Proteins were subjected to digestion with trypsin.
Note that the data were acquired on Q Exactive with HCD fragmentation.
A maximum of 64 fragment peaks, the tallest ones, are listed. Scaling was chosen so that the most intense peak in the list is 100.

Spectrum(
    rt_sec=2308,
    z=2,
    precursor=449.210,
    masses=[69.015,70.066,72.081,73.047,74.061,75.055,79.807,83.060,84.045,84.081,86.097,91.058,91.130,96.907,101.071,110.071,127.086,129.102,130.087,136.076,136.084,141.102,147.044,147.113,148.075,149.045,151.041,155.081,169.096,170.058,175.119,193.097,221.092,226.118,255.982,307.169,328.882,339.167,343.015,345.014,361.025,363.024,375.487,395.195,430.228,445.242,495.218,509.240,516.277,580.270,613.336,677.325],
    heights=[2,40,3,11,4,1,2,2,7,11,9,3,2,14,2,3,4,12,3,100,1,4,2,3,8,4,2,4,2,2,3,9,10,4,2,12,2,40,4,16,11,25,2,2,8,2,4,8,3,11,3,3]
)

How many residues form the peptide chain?
It has 8 residues.

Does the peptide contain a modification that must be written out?
Yes, list oxidation on M6.

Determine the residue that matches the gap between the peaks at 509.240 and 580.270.
The gap amounts to 71.030; the matching residue is alanine (A) at residue mass 71.037.

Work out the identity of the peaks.
70.07: immonium P; 74.06: immonium T; 84.08: immonium K-NH3; 127.09: internal-GP-CO; 129.10: y(1)-H2O; 130.09: y(1)-NH3; 136.08: immonium Y; 141.10: internal-PA-CO; 147.11: y(1); 155.08: internal-GP; 169.10: internal-PA; 193.10: a(2); 221.09: b(2); 226.12: internal-GPA; 307.17: y(6)-CH4SO^2; 339.17: y(6)^2; 395.20: y(3); 445.24: y(4)-CH4SO; 509.24: y(4); 516.28: y(5)-CH4SO; 580.27: y(5); 677.33: y(6)

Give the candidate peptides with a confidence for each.
YGPANM[Oxidation]TK (very high)

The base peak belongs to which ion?
m/z 136.076: immonium Y, the immonium ion of tyrosine.